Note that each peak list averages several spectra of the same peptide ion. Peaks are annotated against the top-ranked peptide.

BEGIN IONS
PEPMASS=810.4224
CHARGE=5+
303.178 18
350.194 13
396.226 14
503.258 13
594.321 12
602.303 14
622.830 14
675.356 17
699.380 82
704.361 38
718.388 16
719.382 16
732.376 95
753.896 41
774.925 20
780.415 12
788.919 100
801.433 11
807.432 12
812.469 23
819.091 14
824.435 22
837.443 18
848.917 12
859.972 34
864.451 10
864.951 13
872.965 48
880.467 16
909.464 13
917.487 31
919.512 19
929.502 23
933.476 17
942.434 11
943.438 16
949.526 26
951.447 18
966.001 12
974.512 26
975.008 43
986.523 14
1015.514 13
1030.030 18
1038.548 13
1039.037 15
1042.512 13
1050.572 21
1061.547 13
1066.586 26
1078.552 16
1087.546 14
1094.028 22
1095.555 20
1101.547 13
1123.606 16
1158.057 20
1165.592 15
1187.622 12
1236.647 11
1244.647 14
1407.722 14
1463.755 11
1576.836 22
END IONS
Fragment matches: 303.178 [y2], 350.194 [y6(2+)], 396.226 [int. NLPA], 503.258 [y4], 594.321 [y10(2+)], 622.830 [y11(2+)], 675.356 [b12(2+)], 699.380 [y6], 704.361 [y12(2+)], 732.376 [b13(2+)], 753.896 [y13(2+)], 780.415 [b14-17(2+)], 788.919 [b14(2+)], 801.433 [y14-18(2+)], 812.469 [y7], 837.443 [b15(2+)], 859.972 [y15(2+)], 864.451 [b16-17(2+)], 864.951 [b16-17(2+) iso1], 872.965 [b16(2+)], 917.487 [y16(2+)], 919.512 [b8], 929.502 [b17(2+)], 949.526 [y8], 966.001 [y17-18(2+)], 975.008 [y17(2+)], 986.523 [b18(2+)], 1030.030 [y18-18(2+)], 1039.037 [y18(2+)], 1050.572 [y9], 1066.586 [b9], 1087.546 [y19-17(2+)], 1123.606 [b10], 1165.592 [b21(2+)], 1187.622 [y10], 1236.647 [y22(2+)], 1244.647 [y11], 1407.722 [y12], 1463.755 [b13], 1576.836 [b14]
Candidate: LFLTHGHLFGPENLPALNQN[Deamidated]DVLVYGHTHLPVAEQR 80%; or LFLTHGHLFGPENLPALN[Deamidated]QNDVLVYGHTHLPVAEQR 20%
The doubt is over which residue is modified.
Protein's organism: Escherichia coli

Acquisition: The specimen is from Escherichia coli. Fragmented by HCD.